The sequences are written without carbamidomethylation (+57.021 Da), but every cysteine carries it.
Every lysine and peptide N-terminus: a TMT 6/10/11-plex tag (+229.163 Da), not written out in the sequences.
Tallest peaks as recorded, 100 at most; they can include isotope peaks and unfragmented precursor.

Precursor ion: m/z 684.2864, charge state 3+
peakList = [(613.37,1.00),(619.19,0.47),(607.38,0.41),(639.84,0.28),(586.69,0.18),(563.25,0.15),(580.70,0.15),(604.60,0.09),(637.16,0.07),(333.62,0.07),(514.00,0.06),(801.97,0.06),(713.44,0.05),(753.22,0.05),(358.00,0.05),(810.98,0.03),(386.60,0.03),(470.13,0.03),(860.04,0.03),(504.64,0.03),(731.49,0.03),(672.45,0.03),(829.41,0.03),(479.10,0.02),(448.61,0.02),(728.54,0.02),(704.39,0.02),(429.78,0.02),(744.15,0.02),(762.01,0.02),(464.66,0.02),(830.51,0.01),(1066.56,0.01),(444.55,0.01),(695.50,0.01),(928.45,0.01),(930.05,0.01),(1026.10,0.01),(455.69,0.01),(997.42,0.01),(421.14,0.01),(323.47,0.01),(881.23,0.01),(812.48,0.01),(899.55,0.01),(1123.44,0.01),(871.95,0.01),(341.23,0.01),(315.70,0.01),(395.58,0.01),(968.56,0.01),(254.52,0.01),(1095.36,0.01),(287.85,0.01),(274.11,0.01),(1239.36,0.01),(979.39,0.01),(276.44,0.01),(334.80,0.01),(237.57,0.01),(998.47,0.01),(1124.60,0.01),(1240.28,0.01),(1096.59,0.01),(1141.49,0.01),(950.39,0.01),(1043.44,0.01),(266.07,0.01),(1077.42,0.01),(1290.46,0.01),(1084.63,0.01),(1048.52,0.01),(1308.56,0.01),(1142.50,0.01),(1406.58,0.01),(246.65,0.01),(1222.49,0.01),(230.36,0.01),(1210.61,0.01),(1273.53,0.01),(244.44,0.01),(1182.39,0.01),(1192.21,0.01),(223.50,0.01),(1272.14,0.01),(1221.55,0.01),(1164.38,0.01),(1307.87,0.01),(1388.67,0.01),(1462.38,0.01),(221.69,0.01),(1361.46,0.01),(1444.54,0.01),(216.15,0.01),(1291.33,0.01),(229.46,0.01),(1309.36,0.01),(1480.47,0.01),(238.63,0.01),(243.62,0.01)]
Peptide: S(ph)RTASGSS(ph)VTS(ph)LDGTR 0.20; else SRTAS(ph)GSS(ph)VTS(ph)LDGTR 0.20; else SRT(ph)ASGSS(ph)VTS(ph)LDGTR 0.10; else S(ph)RTASGSS(ph)VT(ph)SLDGTR 0.05
These differ only in where the modification sits.
What each peak is for the first candidate: 333.62 = y3+ | 448.61 = y4+ | 829.41 = y7+ | 479.10 = b7++ | 860.04 = b13++ | 731.49 = y7-H3PO4+ | 358.00 = b5-H3PO4++ | 386.60 = b6-H3PO4++ | 563.25 = b9-H3PO4++ | 613.37 = b10-H3PO4++ | 810.98 = b13-H3PO4++ | 830.51 = y7+ M+1

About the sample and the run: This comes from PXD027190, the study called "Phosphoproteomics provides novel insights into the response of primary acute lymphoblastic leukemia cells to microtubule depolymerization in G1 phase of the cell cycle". Sample organism: Homo sapiens. Recorded for this sample: strain: ALL-5 primary acute lymphoblastic leukemia cells; material: cells (G1 phase, elutriated); health: acute lymphoblastic leukemia; medium: Iscove's Modified Dulbecco's Medium with supplements; extract: phosphopeptide enriched (TiO2 and Fe-NTA). Proteolysis was carried out with trypsin. Spectrometer: Orbitrap Fusion Lumos. Fragment tolerance: 0.5 m/z.